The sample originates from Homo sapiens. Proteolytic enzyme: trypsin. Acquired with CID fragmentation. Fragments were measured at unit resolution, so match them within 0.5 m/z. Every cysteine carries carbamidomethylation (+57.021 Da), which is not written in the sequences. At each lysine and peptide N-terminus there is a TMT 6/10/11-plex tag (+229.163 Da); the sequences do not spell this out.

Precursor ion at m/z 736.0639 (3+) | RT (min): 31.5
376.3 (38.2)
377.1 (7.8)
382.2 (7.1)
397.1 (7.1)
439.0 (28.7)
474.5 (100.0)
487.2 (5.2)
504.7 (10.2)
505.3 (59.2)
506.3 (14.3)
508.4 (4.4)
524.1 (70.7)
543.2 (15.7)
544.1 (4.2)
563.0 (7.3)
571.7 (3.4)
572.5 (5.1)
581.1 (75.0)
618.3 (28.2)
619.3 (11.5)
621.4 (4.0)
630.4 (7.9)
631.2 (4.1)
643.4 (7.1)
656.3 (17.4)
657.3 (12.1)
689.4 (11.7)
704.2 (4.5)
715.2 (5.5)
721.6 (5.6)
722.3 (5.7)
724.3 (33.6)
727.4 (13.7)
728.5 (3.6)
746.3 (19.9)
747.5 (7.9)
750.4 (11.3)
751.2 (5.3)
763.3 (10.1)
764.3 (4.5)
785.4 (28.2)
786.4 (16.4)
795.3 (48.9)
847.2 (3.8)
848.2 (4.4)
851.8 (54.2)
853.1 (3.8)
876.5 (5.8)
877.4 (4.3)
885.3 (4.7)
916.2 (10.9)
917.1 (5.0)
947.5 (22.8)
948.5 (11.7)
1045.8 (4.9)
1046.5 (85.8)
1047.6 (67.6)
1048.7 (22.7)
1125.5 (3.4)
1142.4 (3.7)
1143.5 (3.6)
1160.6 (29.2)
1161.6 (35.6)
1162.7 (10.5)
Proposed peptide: CSSQALAVPESTGALEK 0.99
PTMs: only the fixed ones
Calculated monoisotopic mass: 2205.1717 Da
Backbone bonds with an ion: 8 of 16
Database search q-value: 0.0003
Protein: Rap guanine nucleotide exchange factor 6 (RAPGEF6, Q8TEU7)
Measured neutral mass: 2205.170 Da
Annotated peaks:
376.3,y1+
505.3,y2+
618.3,y3+
689.4,y4+
1160.6,y9+
581.1,y9++
630.4,y10++
763.3,b5+
876.5,b6+
947.5,b7+
1046.5,b8+
524.1,b8++
795.3,b14++
851.8,b15++
916.2,b16++
487.2,y2-H2O+
621.4,y10-H2O++
1125.5,b9-H2O+
750.4,b13-H2O++
746.3,y5+ or b5-NH3+
377.1,y1+ 13C
506.3,y2+ 13C
619.3,y3+ 13C
764.3,b5+ 13C
948.5,b7+ 13C
1047.6,b8+ 13C